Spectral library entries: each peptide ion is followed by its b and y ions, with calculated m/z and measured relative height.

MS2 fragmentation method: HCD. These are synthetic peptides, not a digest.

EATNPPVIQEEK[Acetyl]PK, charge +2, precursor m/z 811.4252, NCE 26
201.087 4 b2
244.166 6 y2
302.135 2 b3
414.271 2 y3
416.178 5 b4
513.230 2 b5
543.314 2 y4
555.314 4 y9++
603.840 100 y10++
660.862 5 y11++
672.356 3 y5
709.352 1 b7
711.385 1 y12++
800.415 7 y6
913.499 9 y7
1012.567 2 y8
1109.620 23 y9
1206.673 44 y10
1320.716 3 y11

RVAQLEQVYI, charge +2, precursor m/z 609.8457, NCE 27
132.102 5 y1
284.682 2 b5++
295.165 48 y2
327.214 2 b3
349.203 15 b6++
394.234 1 y3
413.233 18 b7++
455.272 7 b4
462.767 15 b8++
544.298 2 b9++
568.357 12 b5
697.399 17 b6
825.458 57 b7
924.526 100 b8
1087.589 13 b9

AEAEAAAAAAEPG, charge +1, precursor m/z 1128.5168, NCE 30
173.092 7 y2
201.087 14 b2
272.124 44 b3
401.167 15 b4
472.204 31 b5
543.241 61 b6
586.283 12 y7
614.278 94 b7
657.320 11 y8
685.315 100 b8
756.352 64 b9
827.389 16 b10

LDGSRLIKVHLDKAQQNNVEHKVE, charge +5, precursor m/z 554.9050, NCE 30
148.060 75 y1
229.118 34 b2
247.129 16 y2
256.645 25 y4++
321.166 6 y5++
370.701 16 y6++
375.224 41 y3
427.722 12 y7++
484.743 6 y8++
491.806 16 b9++
512.283 100 y4
516.307 3 b14+++
529.273 6 b5
548.773 3 y9++
558.993 6 b15+++
560.335 47 b10++
596.971 34 y15+++
601.679 12 b16+++
616.877 6 b11++
629.994 9 y16+++
639.694 12 b17+++
641.325 62 y5
648.321 12 y11++
672.692 28 y17+++
674.391 19 b12++
677.708 44 b18+++
710.387 6 y18+++
710.731 12 b19+++
712.368 6 y12++
738.438 9 b13++
740.394 19 y6
755.441 19 b7
769.882 6 y13++
826.424 12 y14++
854.437 9 y7
883.536 16 b8
982.604 6 b9

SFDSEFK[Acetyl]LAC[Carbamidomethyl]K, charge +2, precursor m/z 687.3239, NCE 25
147.113 11 y1
235.108 40 b2
307.143 29 y2
350.135 30 b3
378.181 38 y3
437.167 8 b4
491.265 29 y4
512.760 4 y8++
534.256 1 b9++
566.209 11 b5
570.274 5 y9++
643.808 5 y10++
661.370 30 y5
713.278 5 b6
808.439 64 y6
883.383 8 b7
937.481 25 y7
996.467 9 b8
1024.513 49 y8
1067.504 7 b9
1139.540 100 y9

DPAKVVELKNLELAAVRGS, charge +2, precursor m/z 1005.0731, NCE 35
213.087 35 b2
284.124 55 b3
319.172 11 y3
412.219 51 b4
418.241 7 y4
489.278 14 y5
511.287 64 b5
560.315 14 y6
579.336 3 y11++
610.356 25 b6
635.878 1 y12++
673.399 24 y7
739.398 17 b7
749.933 5 y14++
799.467 8 y15++
802.442 20 y8
852.483 15 b8
863.515 27 y16++
899.033 9 y17++
915.526 20 y9
924.041 3 b17++
947.560 100 y18++
980.578 3 b9
1029.569 49 y10
1094.620 2 b10
1157.664 44 y11
1207.704 2 b11
1270.748 31 y12
1336.747 1 b12
1399.790 32 y13
1498.859 30 y14
1597.927 8 y15

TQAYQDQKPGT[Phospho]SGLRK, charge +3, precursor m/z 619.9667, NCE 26
147.113 2 y1
230.114 67 b2
301.151 22 b3
448.223 6 y8++
512.271 7 y9++
559.267 3 b10++
560.352 5 y5
576.300 9 y10++
592.273 8 b5
633.814 9 y11++
697.843 12 y12++
707.299 4 b6
779.375 30 y13++
814.893 100 y14++
895.440 17 y8

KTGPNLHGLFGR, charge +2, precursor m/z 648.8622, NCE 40
175.119 53 y1
230.150 4 b2
232.140 14 y2
287.171 2 b3
343.690 17 y6++
379.209 19 y3
400.232 5 y7++
403.219 1 b8++
457.254 6 y8++
492.293 14 y4
498.267 3 b5
505.780 16 y9++
534.291 21 y10++
549.314 98 y5
584.815 8 y11++
611.351 2 b6
686.373 100 y6
748.410 2 b7
799.457 32 y7
805.432 2 b8
913.500 19 y8
1010.553 18 y9
1067.574 40 y10
1168.622 30 y11

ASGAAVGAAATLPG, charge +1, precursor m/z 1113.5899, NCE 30
287.135 22 b4
358.172 31 b5
457.241 62 b6
514.262 40 b7
585.299 67 b8
656.336 100 b9
727.373 33 b10
828.421 30 b11

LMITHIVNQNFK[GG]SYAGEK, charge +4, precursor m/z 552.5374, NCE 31
147.113 26 y1
245.132 28 b2
333.177 19 y3
404.214 22 y4
448.727 10 y7++
522.261 24 y8++
525.792 4 b9++
567.277 27 y5
582.813 8 b10++
583.629 16 y14+++
596.323 20 b5
617.311 25 y15+++
654.309 100 y6
655.006 36 y16+++
656.348 5 b11++
698.686 33 y17+++
700.334 12 y11++
709.407 7 b6
749.868 12 y12++
806.410 12 y13++
874.939 17 y14++
896.447 38 y7
925.463 10 y15++
1043.516 18 y8
1157.559 6 y9

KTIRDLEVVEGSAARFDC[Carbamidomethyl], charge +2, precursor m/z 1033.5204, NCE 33
179.048 9 y1
294.075 3 y2
343.234 1 b3
441.144 2 y3
499.335 6 b4
614.362 11 b5
668.282 2 y5
699.883 2 b13++
727.446 2 b6
739.319 3 y6
813.452 10 b15++
856.489 12 b7
883.373 18 y8
886.986 2 b16++
918.949 2 y16++
944.500 100 b17++
955.557 5 b8
969.473 4 y17++
1054.625 6 b9
1111.484 6 y10
1183.668 15 b10
1210.552 11 y11
1339.595 4 y12
1398.759 2 b13
1452.679 9 y13
1567.706 7 y14